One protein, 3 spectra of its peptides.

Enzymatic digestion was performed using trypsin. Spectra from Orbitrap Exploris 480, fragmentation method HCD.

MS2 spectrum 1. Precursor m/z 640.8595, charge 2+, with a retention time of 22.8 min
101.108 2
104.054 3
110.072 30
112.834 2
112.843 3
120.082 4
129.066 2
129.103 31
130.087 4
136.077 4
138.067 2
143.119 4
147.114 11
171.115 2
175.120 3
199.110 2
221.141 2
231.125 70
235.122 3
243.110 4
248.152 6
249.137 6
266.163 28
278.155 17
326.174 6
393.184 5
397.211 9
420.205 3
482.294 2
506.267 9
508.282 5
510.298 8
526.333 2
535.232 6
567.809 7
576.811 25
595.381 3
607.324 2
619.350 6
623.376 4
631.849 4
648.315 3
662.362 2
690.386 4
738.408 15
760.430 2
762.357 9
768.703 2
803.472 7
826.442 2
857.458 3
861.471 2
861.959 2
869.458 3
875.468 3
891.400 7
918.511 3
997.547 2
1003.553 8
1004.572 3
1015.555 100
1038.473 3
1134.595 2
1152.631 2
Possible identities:
- KHPDLAILDMK, 99%
Fragment annotation:
101.108,a1
104.054,M immonium
110.072,H immonium
129.103,y1-H2O
130.087,y1-NH3
147.114,y1
235.122,int(HP)
248.152,b2-H2O
249.137,b2-NH3
266.163,b2
278.155,y2
326.174,int(PDL)
393.184,y3
397.211,int(PDLA)
506.267,y4
508.282,y9 2+
510.298,int(PDLAI)
567.809,b10 2+
576.811,y10 2+
619.350,y5
623.376,int(PDLAIL)
631.849,precursor-H2O 2+
662.362,b6
690.386,y6
803.472,y7
918.511,y8
997.547,y9-H2O
1003.553,b9
1015.555,y9
1134.595,b10
1152.631,y10
Looks chimeric with: AGNFENLDNMR [z=2] - b2 129.066, y1 175.120, b3 243.110, y3 420.205, y4 535.232, y5 648.315, y6 762.357, y7 891.400, y8 1038.473

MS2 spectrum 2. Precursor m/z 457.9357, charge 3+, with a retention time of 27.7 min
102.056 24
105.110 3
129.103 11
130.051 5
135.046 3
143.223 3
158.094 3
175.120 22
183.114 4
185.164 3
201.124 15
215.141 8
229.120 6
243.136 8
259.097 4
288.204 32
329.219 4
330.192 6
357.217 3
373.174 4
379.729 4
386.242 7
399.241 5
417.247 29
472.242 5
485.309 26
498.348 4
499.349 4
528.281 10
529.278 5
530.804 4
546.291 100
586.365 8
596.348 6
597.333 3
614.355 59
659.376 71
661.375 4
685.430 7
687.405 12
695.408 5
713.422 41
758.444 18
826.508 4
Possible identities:
- KLSGVEVLEEIR, 99%
Fragment annotation:
102.056,E immonium
158.094,y1-NH3
175.120,y1
183.114,int(LS-H2O)
201.124,int(LS)
215.141,int(LE-CO)
229.120,int(VE)
243.136,int(LE)
288.204,y2
329.219,b3
330.192,y5 2+
357.217,b7 2+
373.174,int(SGVE)
379.729,y6 2+
386.242,b4
399.241,y3-H2O
417.247,y3
485.309,b5
528.281,y4-H2O
546.291,y4
596.348,b6-H2O
597.333,b6-NH3
614.355,b6
659.376,y5
685.430,a7
695.408,b7-H2O
713.422,b7
758.444,y6
826.508,b8

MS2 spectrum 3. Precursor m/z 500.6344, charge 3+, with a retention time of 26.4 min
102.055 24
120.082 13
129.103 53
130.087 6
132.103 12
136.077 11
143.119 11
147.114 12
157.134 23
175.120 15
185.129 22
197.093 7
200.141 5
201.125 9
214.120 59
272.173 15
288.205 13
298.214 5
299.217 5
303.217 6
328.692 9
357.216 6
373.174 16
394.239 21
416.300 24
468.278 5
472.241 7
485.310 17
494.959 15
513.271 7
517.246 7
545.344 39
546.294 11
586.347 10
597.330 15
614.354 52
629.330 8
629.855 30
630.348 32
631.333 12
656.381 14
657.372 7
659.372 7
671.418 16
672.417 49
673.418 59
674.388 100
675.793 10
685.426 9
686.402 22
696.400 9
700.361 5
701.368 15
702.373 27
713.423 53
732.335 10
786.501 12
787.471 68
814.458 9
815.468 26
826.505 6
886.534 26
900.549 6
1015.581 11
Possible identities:
- KLSGVEVLEEIRK, 99%
Fragment annotation:
102.055,E immonium
129.103,y1-H2O
130.087,y1-NH3
147.114,y1
200.141,y3-NH3 2+
201.125,int(LS)
303.217,y2
328.692,y5-H2O 2+
357.216,b7 2+
373.174,int(SGVE)
394.239,y6 2+
416.300,y3
468.278,b5-NH3
485.310,b5
494.959,precursor-NH3 3+
545.344,y4
586.347,y10 2+
597.330,b6-NH3
614.354,b6
629.855,y11 2+
656.381,y5-H2O
657.372,y5-NH3
674.388,y5
685.426,a7
686.402,y12 2+
696.400,b7-NH3
713.423,b7
787.471,y6
826.505,b8
886.534,y7
1015.581,y8

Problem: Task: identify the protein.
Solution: Response regulator (C3Y92_03295, A0A4P6HYB8, Solidesulfovibrio carbinolicus).

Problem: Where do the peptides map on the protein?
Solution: KHPDLAILDMK (44-54), KLSGVEVLEEIR (57-68), KLSGVEVLEEIRK (57-69).

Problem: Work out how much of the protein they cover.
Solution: Of 120 residues, they cover 24 (20%).